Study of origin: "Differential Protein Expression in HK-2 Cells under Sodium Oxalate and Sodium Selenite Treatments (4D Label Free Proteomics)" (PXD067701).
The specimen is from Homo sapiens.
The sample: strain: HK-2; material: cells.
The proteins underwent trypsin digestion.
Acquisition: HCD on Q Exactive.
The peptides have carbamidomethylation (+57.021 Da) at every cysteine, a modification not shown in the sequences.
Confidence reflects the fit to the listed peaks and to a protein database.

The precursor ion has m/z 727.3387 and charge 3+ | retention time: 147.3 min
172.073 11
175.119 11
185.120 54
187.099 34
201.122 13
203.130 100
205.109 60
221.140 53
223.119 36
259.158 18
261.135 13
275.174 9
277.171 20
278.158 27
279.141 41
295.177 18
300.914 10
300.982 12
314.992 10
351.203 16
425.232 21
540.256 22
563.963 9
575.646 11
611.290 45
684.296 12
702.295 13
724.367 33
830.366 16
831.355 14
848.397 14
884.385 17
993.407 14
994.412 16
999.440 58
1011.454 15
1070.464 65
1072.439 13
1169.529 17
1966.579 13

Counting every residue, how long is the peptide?
It contains 19 residues.

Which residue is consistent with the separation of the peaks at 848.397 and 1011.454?
A gap of 163.057 fits tyrosine (Y), residue mass 163.063.

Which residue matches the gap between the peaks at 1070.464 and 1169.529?
The gap equals 99.065 and corresponds to valine (V), which has a residue mass of 99.068.

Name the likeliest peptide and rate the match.
GNGTELFEYVADCLADFMK (prob. 0.99)

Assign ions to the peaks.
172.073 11 b(2)
175.119 11 ?
185.120 54 ?
187.099 34 ?
201.122 13 ?
203.130 100 ?
205.109 60 ?
221.140 53 ?
223.119 36 ?
259.158 18 ?
261.135 13 ?
275.174 9 ?
277.171 20 ?
278.158 27 y(2)
279.141 41 ?
295.177 18 ?
300.914 10 ?
300.982 12 ?
314.992 10 ?
351.203 16 ?
425.232 21 y(3)
540.256 22 y(4)
563.963 9 ?
575.646 11 ?
611.290 45 y(5)
684.296 12 ?
702.295 13 b(7)-NH3
724.367 33 y(6)
830.366 16 b(8)-H2O
831.355 14 b(8)-NH3
848.397 14 b(8)
884.385 17 y(7)
993.407 14 ?
994.412 16 b(9)-NH3
999.440 58 y(8)
1011.454 15 b(9)
1070.464 65 y(9)
1072.439 13 ?
1169.529 17 y(10)
1966.579 13 ?